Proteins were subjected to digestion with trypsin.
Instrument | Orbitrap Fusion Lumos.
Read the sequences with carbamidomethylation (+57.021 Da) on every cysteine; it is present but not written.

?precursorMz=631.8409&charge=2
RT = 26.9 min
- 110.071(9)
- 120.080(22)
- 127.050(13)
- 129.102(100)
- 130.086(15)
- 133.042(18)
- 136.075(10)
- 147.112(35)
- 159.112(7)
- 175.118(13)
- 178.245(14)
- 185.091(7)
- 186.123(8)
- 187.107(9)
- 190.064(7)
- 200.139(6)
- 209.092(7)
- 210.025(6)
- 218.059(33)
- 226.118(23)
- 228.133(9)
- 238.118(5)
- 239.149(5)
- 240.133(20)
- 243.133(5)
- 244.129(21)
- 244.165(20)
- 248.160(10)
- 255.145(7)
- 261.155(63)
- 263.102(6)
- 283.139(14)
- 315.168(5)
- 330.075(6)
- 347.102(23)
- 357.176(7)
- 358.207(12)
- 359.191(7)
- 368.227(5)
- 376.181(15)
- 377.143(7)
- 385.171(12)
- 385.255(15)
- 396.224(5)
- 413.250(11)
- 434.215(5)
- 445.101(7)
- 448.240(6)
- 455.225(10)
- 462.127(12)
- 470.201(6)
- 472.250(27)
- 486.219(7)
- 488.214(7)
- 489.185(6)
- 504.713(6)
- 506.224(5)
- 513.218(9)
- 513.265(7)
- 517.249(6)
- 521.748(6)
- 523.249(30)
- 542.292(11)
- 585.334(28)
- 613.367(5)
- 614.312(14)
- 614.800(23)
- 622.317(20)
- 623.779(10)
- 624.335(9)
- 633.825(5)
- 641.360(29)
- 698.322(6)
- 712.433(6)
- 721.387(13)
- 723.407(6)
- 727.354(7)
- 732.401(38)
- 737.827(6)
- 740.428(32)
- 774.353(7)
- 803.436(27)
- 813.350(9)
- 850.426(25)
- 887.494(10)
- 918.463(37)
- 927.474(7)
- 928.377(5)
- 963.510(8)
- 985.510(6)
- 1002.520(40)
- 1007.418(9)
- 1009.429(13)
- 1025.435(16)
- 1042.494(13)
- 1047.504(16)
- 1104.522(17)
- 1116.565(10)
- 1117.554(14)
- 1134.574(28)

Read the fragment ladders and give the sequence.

Neutral mass 1261.667 Da (precursor m/z 631.8409, 2+).

The y-ion series, read from the C-terminus, with a start of 19.018 (water plus a proton):
y1 147.112: +128.094 = K
y2 261.155: +114.043 = N
y3 376.181: +115.026 = D
y4 523.249: +147.068 = F
y5 622.317: +99.068 = V
y6 721.387: +99.070 = V
y7 850.426: +129.039 = E
y8 963.510: +113.084 = L/I
y10 1134.574: +171.064 = a gap consistent with G + N
From the last y ion to the whole peptide (MH+): 128.10 = K

Start at 1.007 (a proton) and follow the b series from the N-terminus:
b2 186.123: +185.116 = a gap consistent with G + K
b4 413.250: +227.127 = a gap consistent with A + R, or L/I + N, or Q + V
b5 542.292: +129.042 = E
b6 641.360: +99.068 = V
b7 740.428: +99.068 = V
b8 887.494: +147.066 = F
b9 1002.520: +115.026 = D
b10 1116.565: +114.045 = N
Subtract the last b ion from the whole peptide (MH+, less water): 128.10 = K

Given the precursor mass, the b ion at 186.123 and the y ion at 1134.574 break bonds that are 57.02 apart: G
Given the precursor mass, the b ion at 186.123 and the y ion at 963.510 break bonds that are 114.05 apart: N

Peptide matched to the spectrum: KGNIEVVFDNK, computed mass 1261.667 Da. Telling L from I takes more than these masses.

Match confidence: 0.99
Peaks accounted for: {"immonium F": 120.080, "y1-H2O": 129.102, "y1-NH3": 130.086, "y1": 147.112, "b2": 186.123, "y2-NH3": 244.129, "y2": 261.155, "b3-NH3": 283.139, "internal NIE": 357.176, "y3": 376.181, "internal FDN": 377.143, "a4": 385.255, "b4-NH3": 396.224, "b4": 413.250, "y4-NH3": 506.224, "y4": 523.249, "b5": 542.292, "a6": 613.367, "y5": 622.317, "b6-NH3": 624.335, "b6": 641.360, "a7": 712.433, "y6": 721.387, "b7-NH3": 723.407, "b7": 740.428, "y7": 850.426, "b8": 887.494, "y8": 963.510, "b9": 1002.520, "b10": 1116.565, "y10-NH3": 1117.554, "y10": 1134.574}